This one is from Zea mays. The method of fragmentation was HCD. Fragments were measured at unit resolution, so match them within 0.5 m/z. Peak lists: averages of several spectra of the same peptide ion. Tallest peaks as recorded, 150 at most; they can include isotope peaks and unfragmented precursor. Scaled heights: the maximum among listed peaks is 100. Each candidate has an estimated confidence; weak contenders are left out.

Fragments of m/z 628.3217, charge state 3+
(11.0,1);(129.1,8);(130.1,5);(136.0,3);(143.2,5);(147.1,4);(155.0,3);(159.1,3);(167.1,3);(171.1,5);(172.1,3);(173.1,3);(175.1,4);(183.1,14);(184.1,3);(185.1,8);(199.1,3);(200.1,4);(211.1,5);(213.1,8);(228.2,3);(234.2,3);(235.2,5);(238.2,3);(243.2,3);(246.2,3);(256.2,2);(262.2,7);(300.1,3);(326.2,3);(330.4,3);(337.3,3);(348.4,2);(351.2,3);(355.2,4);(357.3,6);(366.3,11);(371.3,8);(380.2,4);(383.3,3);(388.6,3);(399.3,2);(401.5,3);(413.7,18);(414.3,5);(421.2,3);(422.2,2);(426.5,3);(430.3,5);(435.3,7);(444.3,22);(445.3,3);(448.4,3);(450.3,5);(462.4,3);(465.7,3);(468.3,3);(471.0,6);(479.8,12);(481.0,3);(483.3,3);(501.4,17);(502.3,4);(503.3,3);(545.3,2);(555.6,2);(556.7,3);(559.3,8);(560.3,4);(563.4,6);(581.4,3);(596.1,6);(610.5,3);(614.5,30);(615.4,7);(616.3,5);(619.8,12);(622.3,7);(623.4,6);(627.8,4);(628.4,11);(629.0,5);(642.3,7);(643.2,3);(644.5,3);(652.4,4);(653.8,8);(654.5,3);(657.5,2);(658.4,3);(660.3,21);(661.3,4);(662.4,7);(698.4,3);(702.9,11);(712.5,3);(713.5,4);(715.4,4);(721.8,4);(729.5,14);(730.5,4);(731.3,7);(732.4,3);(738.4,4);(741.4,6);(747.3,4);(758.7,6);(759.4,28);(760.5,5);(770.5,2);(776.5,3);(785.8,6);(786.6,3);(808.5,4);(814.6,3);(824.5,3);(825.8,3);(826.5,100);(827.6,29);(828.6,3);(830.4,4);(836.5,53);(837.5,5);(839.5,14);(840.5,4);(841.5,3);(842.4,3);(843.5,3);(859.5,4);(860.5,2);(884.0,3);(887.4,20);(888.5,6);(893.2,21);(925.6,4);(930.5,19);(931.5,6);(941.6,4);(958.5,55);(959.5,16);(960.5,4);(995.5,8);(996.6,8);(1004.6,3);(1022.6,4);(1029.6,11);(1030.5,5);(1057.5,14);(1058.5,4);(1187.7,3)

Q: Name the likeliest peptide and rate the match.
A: DDRGDTVQAVPDIGPTVK 99%

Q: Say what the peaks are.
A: 129.1: y(1)-H2O, 147.1: y(1), 246.2: y(2), 413.7: y(8)++, 444.3: b(4) or y(4), 479.8: b(9)++, 501.4: y(5), 502.3: y(5) 13C, 559.3: b(5), 560.3: b(5) 13C, 614.5: y(6), 615.4: y(6) 13C, 660.3: b(6), 661.3: b(6) 13C, 729.5: y(7), 730.5: y(7) 13C, 759.4: b(7), 760.5: b(7) 13C, 808.5: y(8)-H2O, 826.5: y(8), 827.6: y(8) 13C, 887.4: b(8), 888.5: b(8) 13C, 925.6: y(9), 930.5: a(9), 958.5: b(9), 959.5: b(9) 13C, 996.6: y(10), 1029.6: a(10), 1057.5: b(10), 1058.5: b(10) 13C